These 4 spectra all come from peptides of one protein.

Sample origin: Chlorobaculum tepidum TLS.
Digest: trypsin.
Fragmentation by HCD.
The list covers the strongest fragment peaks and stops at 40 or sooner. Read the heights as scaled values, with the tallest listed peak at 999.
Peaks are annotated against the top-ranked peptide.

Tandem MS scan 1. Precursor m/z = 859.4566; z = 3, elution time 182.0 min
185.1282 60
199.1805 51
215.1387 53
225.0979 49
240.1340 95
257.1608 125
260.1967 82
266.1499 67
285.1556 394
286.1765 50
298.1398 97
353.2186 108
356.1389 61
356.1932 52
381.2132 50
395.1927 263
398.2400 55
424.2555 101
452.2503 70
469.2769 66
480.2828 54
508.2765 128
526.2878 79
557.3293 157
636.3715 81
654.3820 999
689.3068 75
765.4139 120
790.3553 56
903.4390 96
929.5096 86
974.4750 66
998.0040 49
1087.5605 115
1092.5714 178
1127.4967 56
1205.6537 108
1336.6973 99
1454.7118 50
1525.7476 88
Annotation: 654.3820 = y6, 285.1556 = b3, 395.1927 = internal-PPAE, 1092.5714 = y9, 557.3293 = y5, 508.2765 = internal-PPAEI, 257.1608 = a3, 765.4139 = y7-NH3, 1205.6537 = y10, 1336.6973 = y11, 298.1398 = internal-PAE, 929.5096 = y8, 260.1967 = y2, 636.3715 = y6-H2O, 452.2503 = b5-NH3, 266.1499 = internal-PPA, 469.2769 = b5, 356.1389 = internal-SHM, 185.1282 = internal-LA, 398.2400 = b4, 215.1387 = internal-LT, 286.1765 = internal-ALT, 381.2132 = b4-NH3, 998.0040 = y17^2+, 225.0979 = internal-SH
Best hit: GNLLALTLGYSHMIYFQPPAEIK (prob. 99%)

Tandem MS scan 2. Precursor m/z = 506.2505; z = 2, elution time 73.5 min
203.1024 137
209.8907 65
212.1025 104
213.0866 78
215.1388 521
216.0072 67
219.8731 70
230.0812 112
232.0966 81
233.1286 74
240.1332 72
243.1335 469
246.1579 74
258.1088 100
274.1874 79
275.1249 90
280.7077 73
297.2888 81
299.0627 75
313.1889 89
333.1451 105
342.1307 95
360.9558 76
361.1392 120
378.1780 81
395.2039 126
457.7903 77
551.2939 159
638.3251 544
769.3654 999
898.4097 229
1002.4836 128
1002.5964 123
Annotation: 769.3654 = y7, 638.3251 = y6, 215.1388 = a2, 243.1335 = b2, 898.4097 = y8, 551.2939 = y5, 395.2039 = y3, 378.1780 = y3-NH3
Best hit: LEMSGVGYR (prob. 99%)

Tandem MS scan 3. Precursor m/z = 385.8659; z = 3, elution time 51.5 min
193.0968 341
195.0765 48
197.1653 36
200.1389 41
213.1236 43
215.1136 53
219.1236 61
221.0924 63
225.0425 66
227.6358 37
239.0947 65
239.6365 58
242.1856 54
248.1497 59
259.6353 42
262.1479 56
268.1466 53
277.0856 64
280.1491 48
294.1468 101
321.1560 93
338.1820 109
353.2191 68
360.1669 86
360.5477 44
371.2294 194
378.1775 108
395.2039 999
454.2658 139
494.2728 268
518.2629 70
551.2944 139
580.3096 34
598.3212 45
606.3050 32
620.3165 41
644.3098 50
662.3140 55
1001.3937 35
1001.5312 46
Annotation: 395.2039 = y3, 193.0968 = internal-GY-CO, 494.2728 = y4, 371.2294 = b3, 454.2658 = b4-CH4SO, 551.2944 = y5, 338.1820 = y2, 378.1775 = y3-NH3, 294.1468 = b5-H2O^2+, 321.1560 = y2-NH3, 518.2629 = b4, 353.2191 = b3-H2O, 277.0856 = internal-EM(ox), 221.0924 = internal-GY, 662.3140 = b6, 242.1856 = b2, 644.3098 = b6-H2O, 598.3212 = b6-CH4SO, 259.6353 = b4^2+, 620.3165 = y6-H2O
Best hit: KLEM(ox)SGVGYR (prob. 99%)

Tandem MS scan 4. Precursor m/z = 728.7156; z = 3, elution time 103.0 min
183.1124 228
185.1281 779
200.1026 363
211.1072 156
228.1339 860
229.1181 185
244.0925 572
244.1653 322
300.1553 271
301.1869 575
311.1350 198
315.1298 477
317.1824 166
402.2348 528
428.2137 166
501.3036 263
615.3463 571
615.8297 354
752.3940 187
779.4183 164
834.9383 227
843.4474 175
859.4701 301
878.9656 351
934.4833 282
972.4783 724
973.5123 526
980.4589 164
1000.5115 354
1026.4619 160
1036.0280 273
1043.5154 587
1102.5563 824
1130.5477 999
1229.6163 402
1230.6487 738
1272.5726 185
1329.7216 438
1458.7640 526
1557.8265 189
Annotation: 228.1339 = internal-QV, 1102.5563 = y10, 185.1281 = b2, 1230.6487 = y11, 301.1869 = y3, 244.0925 = internal-DQ, 615.3463 = y6, 402.2348 = y4, 973.5123 = y9, 1458.7640 = y13, 315.1298 = internal-ADQ, 1329.7216 = y12, 200.1026 = internal-QA, 1000.5115 = y18^2+, 615.8297 = y11^2+, 878.9656 = y16^2+, 244.1653 = y2, 859.4701 = y8, 934.4833 = y17-NH3^2+, 1036.0280 = y19^2+, 300.1553 = b3, 501.3036 = y5, 834.9383 = y15-NH3^2+, 1557.8265 = y14, 229.1181 = internal-VE, 843.4474 = y15^2+, 428.2137 = b4, 779.4183 = y14^2+, 211.1072 = internal-VE-H2O
Best hit: LADQAQVEVKENMINVTGPK (prob. 99%)

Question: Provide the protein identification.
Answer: Large ribosomal subunit protein uL6 (rplF, Q8KAI6).

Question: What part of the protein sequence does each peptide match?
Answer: LADQAQVEVKENMINVTGPK (11-30), KLEMSGVGYR (86-95), LEMSGVGYR (87-95), GNLLALTLGYSHMIYFQPPAEIK (100-122).

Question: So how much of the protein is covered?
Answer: Covered: 53 of 179 residues = 30%.